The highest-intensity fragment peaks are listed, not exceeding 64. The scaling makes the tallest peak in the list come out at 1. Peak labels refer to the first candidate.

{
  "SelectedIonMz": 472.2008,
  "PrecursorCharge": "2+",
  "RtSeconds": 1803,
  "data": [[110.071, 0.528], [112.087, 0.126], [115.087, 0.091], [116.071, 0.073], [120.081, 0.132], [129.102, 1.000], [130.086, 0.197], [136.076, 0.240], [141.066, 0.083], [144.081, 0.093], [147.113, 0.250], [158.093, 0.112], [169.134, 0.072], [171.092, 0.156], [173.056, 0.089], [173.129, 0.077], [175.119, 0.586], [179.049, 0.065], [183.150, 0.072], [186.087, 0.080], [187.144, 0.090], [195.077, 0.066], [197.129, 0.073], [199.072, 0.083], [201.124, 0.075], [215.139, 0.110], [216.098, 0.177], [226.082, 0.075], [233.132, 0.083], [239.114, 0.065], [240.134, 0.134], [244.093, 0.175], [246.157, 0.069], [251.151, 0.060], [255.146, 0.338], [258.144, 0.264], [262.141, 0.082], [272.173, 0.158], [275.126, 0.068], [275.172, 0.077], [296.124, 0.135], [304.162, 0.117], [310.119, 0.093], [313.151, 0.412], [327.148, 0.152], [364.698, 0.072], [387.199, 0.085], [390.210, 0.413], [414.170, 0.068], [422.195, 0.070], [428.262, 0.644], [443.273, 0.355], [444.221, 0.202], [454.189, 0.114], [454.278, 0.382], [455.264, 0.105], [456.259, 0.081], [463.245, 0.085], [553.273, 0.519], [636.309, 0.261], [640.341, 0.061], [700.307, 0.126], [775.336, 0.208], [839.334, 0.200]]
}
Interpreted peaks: y1 at 175.12; y4 at 390.21; y5 at 553.27; y6 at 700.31; b2 at 244.09; y1-NH3 at 158.09; y6-CH4SO at 636.31; b2-H2O at 226.08; a2 at 216.10; imm R-NH3 at 112.09; imm Y at 136.08
Possible identities: {"NEM[Oxidation]YGTGR": 0.99}
Monoisotopic mass: 942.3865 Da | Mass error: +0.5 ppm | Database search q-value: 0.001 | Observed mass: 942.387 Da

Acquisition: enzyme=trypsin. The instrument in this experiment was Orbitrap Exploris 480; ions were fragmented by HCD.